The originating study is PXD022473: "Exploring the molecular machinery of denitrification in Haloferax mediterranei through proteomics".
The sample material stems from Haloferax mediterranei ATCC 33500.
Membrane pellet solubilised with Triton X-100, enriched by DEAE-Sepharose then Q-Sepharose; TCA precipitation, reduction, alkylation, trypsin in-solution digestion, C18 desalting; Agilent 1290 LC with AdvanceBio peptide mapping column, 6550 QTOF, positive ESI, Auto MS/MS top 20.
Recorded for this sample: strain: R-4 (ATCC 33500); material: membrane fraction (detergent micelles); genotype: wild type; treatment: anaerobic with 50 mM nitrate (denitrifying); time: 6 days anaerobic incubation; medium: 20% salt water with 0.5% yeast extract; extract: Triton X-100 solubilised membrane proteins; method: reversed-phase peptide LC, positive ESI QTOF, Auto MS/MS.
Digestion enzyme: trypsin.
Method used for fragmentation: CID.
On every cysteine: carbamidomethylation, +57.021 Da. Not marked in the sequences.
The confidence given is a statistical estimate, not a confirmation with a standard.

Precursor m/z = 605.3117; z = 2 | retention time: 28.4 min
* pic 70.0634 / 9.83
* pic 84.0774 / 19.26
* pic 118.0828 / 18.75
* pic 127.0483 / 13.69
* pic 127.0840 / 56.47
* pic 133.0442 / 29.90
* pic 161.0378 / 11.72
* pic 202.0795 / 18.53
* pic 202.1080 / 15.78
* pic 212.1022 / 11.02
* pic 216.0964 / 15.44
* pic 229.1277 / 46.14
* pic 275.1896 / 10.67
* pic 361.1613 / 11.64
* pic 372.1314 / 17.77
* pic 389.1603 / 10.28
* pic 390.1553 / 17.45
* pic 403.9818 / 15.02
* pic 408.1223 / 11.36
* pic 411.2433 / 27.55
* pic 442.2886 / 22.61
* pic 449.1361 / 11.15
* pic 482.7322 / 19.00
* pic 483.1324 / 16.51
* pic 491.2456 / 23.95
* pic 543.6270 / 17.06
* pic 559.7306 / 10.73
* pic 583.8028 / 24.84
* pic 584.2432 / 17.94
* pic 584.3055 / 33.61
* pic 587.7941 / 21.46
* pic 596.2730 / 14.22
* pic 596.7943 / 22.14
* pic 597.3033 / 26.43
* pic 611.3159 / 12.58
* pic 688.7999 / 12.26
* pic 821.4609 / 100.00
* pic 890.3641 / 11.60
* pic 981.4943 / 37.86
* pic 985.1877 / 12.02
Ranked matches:
1. GK(+43.01)CPLEAHVR (prob. 0.30)
2. (+43.01)-GKCPLEAHVR (prob. 0.05)
3. something else (prob. 0.65)
Observed mass: 1208.609 Da
Peak assignments (first sequence): 821.4609: y7 | 229.1277: b2 | 981.4943: y8 | 411.2433: y3 | 491.2456: y8++ | 596.7943: precursor-NH3++ | 482.7322: y8-NH3++ | 372.1314: b3-NH3 | 611.3159: y5 | 361.1613: a3 | 212.1022: b2-NH3 | 389.1603: b3 | 70.0634: immonium P